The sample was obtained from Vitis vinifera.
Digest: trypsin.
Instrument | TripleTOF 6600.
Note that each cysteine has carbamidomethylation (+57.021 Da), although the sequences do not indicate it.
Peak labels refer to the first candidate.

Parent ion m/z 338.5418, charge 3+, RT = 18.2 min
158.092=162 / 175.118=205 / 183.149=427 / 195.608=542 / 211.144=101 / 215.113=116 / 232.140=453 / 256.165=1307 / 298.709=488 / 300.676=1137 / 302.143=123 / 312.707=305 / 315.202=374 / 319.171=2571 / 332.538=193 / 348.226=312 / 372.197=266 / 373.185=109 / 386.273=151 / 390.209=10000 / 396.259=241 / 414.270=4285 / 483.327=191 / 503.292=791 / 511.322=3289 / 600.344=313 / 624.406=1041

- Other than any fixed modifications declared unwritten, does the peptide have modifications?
  No, nothing to report.

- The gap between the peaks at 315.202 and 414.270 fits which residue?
  The observed gap, 99.068, agrees with the residue mass of valine (V), 99.068.

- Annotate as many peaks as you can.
  390.209 [y4]; 414.270 [b4]; 511.322 [b5]; 319.171 [y3]; 256.165 [b5++]; 300.676 [y6++]; 624.406 [b6]; 503.292 [y5]; 195.608 [y4++]; 232.140 [y2]; 183.149 [internal-PI-CO]; 315.202 [b3]; 600.344 [y6]; 348.226 [b7++]; 312.707 [b6++]; 372.197 [y4-H2O]; 396.259 [b4-H2O]; 175.118 [y1]; 332.538 [precursor-H2O+++]; 483.327 [a5]; 158.092 [y1-NH3]; 386.273 [a4]; 302.143 [y3-NH3]; 215.113 [y2-NH3]; 373.185 [y4-NH3]; 211.144 [internal-PI]

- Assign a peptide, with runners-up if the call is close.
  KSVVPIASGR
ID confidence: 0.99
Could also be: n/a